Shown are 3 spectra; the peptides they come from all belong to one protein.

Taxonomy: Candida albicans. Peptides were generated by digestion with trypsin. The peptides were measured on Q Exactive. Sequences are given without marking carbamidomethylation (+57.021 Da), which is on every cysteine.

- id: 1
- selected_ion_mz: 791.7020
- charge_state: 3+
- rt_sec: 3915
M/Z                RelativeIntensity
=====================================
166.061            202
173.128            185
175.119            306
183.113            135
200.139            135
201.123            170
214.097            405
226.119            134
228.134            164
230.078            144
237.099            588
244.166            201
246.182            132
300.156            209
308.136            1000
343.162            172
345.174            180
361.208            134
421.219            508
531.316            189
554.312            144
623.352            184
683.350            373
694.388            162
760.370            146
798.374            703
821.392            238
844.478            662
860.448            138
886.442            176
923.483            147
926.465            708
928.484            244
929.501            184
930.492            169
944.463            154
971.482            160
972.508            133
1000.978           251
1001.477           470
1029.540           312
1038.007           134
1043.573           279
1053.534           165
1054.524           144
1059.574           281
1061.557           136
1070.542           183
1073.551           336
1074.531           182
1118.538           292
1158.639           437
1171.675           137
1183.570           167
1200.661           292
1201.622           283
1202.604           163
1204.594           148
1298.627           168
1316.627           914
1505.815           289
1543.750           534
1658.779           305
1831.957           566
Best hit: WWDNLDNLDQFKDEEIHR
Probability: 99%
Matched peaks:
175.119  y1
343.162  internal DNL
345.174  a2
554.312  y4
683.350  y5
798.374  y6
821.392  y13-NH3++
886.442  y14++
926.465  y7
1000.978  y16++
1001.477  y16++ iso1
1073.551  y8
1183.570  y9-H2O
1298.627  y10-H2O
1316.627  y10
1543.750  y12
1658.779  y13

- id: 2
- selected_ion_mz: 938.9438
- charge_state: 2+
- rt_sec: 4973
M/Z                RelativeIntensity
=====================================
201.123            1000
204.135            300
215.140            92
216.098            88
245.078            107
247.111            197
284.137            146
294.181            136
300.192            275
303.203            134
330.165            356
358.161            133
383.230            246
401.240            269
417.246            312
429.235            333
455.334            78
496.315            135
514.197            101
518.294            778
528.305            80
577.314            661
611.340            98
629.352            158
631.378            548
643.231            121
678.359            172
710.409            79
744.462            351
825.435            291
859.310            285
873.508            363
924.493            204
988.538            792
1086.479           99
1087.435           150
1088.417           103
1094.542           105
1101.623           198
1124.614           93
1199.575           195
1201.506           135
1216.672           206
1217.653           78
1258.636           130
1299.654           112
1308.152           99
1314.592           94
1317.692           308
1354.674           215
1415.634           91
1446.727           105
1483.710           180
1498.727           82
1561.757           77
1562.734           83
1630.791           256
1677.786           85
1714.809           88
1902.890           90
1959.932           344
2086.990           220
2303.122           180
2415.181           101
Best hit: VM(+15.99)FEDDSLVFTPWFK
Probability: 99%
Matched peaks:
247.111  b2
294.181  y2
577.314  y4
678.359  y5
825.435  y6
924.493  y7
1124.614  y9
1354.674  y11
1483.710  y12
1630.791  y13

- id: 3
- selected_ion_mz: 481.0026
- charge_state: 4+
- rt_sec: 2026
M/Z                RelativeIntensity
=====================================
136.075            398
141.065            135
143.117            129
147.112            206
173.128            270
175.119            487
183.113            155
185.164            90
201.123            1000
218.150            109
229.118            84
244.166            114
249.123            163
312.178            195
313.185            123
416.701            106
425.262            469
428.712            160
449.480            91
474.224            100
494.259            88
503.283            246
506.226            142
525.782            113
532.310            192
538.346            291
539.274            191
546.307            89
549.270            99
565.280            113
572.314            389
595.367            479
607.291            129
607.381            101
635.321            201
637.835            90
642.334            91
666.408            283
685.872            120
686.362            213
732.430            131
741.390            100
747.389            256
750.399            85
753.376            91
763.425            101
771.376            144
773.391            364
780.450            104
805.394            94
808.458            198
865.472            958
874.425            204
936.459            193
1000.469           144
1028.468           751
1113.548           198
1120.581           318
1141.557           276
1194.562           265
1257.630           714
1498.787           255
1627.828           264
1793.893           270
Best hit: KLCHIM(+15.99)DNINAGLLHR
Probability: 99%
Matched peaks:
175.119  y1
312.178  y2
425.262  y3
506.226  b8-NH3++
538.346  y4
539.274  b4
595.367  y5
635.321  y11++
666.408  y6
763.425  y7-NH3
780.450  y7
1000.469  a8
1028.468  b8
1113.548  a9
1141.557  b9

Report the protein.
Isopentenyl-diphosphate delta-isomerase (IDI1, A0A1D8PLI2).

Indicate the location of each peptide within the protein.
KLCHIMDNINAGLLHR (78-93), VMFEDDSLVFTPWFK (241-255), WWDNLDNLDQFKDEEIHR (265-282).

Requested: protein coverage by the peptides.
Of 284 residues, they cover 49 (17%).